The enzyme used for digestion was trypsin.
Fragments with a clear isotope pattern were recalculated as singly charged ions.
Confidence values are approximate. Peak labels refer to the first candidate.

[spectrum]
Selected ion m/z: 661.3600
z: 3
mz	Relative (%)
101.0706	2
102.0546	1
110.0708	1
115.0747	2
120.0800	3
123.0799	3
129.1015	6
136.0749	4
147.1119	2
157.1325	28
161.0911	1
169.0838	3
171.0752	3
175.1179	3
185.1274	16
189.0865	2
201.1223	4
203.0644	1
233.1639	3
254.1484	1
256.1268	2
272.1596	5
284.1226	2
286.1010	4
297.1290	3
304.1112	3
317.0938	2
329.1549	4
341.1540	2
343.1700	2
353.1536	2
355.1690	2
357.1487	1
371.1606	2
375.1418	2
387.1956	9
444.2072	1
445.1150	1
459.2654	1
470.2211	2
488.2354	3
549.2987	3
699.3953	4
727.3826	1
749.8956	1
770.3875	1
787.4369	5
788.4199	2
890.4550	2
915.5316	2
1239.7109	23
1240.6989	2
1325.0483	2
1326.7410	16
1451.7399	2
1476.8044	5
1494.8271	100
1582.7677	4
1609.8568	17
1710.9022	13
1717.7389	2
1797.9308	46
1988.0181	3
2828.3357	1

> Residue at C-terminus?
Arginine, symbol R.

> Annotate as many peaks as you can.
y15+ 1494.8271, y18+ 1797.9308, a2+ 157.1325, y12+ 1239.7109, y16+ 1609.8568, b2+ 185.1274, y13+ 1326.7410, y17+ 1710.9022, b3+ 272.1596, y8+ 787.4369, int(STD-H2O) 286.1010, int(LS) 201.1223, y14++ 699.3953, int(STD) 304.1112, y1+ 175.1179, int(ST-H2O) 171.0752, b5+ 488.2354, int(ST) 189.0865, y9+ 915.5316, int(PAS) 256.1268, int(DPA) 284.1226, b5-H2O+ 470.2211, imm(Q) 101.0706, y5+ 459.2654, b3-H2O+ 254.1484, int(ST-CO) 161.0911

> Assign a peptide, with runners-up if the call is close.
ALSTDPASPNLKSQLAAAAR, 99%

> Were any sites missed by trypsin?
The peptide has 1, after K12.